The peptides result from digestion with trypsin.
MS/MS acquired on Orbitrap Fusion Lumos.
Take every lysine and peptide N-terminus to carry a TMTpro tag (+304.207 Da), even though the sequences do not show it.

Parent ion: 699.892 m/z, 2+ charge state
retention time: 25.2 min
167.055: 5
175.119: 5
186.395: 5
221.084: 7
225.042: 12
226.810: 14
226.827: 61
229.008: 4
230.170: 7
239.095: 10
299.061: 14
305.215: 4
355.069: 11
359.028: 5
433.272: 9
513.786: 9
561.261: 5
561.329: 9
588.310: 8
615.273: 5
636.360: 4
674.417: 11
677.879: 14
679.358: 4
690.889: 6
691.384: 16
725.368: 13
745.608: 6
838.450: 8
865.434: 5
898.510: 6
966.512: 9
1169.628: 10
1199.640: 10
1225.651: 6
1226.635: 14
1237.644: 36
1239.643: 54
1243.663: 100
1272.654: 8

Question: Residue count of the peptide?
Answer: Peptide length = 9 residues.

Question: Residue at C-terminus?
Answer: Arginine, i.e. R.

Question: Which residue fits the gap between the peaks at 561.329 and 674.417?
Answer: That is a gap of 113.088, so it matches leucine or isoleucine (L/I) (residue mass 113.084).

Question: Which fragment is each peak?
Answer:
* 175.119 = y1
* 588.310 = y5
* 725.368 = y6
* 838.450 = y7
* 966.512 = y8
* 433.272 = b1
* 561.329 = b2
* 674.417 = b3
* 898.510 = b5
* 513.786 = b6++
* 690.889 = p-H2O++
* 691.384 = p-NH3++
* 305.215 = whole tag

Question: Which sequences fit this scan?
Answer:
1) QQLHSQTPR (99%)

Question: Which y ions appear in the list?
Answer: y1, y5, y6, y7 and y8.

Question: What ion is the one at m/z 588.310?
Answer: For m/z 588.310, the assignment is y5: the last 5 residues (SQTPR), charge 1+.

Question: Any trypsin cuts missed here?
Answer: The peptide contains none.

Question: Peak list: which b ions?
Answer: b1, b2, b3, b5 and b6.